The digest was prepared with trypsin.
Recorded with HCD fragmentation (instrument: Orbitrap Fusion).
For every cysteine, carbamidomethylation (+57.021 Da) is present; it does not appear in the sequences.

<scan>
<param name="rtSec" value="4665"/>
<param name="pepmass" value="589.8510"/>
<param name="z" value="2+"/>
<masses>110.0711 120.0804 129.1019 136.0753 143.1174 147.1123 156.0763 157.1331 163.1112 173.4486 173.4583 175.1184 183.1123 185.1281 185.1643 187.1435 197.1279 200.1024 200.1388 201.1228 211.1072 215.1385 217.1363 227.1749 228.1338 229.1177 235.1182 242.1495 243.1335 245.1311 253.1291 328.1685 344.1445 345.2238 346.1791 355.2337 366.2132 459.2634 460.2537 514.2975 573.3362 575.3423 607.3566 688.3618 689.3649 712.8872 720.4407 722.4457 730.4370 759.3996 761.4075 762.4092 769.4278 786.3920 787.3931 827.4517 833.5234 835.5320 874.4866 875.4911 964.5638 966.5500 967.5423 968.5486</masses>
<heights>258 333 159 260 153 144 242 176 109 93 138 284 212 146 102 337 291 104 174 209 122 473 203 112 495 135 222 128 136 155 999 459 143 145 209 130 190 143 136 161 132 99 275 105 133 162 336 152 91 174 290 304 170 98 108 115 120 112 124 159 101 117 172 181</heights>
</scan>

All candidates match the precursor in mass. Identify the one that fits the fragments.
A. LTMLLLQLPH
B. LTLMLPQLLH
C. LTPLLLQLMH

A fits best. Matched b and y ions stand at 10 for A, 6 for B and 3 for C.

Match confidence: near certain
Annotation: H immonium = 110.0711; y1 = 156.0763; a2 = 187.1435; b2-H2O = 197.1279; b2 = 215.1385; y2-H2O = 235.1182; y2 = 253.1291; b3-H2O = 328.1685; b3 = 346.1791; internal-LLQ = 355.2337; y3 = 366.2132; b4 = 459.2634; y5 = 607.3566; y6 = 720.4407; y7 = 833.5234; y8 = 964.5638